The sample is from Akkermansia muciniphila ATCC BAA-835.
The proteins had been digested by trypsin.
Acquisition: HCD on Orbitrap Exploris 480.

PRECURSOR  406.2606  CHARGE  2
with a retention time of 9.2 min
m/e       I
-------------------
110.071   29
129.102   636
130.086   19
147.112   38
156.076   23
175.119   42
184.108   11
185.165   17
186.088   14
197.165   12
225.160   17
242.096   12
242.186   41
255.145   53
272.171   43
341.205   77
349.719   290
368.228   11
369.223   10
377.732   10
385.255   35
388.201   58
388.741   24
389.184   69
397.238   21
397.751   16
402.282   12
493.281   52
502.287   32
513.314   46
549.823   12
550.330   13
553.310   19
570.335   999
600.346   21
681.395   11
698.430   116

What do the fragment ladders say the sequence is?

Precursor (2+) at m/z 406.2606: neutral mass 810.507 Da.

Take water plus a proton (19.018) as the start and read the y series from the C-terminus:
y1 175.119: +156.101 = R
y2 272.171: +97.052 = P
y3 385.255: +113.084 = L/I
y4 513.314: +128.059 = Q
y5 570.335: +57.021 = G
y6 698.430: +128.095 = K
Beyond the last y ion, up to the whole peptide (MH+): 113.08 = L/I

The match is the peptide LKGQLPR. Its calculated mass is 810.508 Da. The ladders do not distinguish L from I.

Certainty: 0.99
Fragment annotation: 175.119 [y1], 186.088 [int. GQ], 225.160 [b2-NH3], 242.186 [b2], 255.145 [y2-NH3], 272.171 [y2], 341.205 [y6-NH3++], 349.719 [y6++], 368.228 [y3-NH3], 385.255 [y3], 397.751 [parent-NH3++], 513.314 [y4], 553.310 [y5-NH3], 570.335 [y5], 698.430 [y6]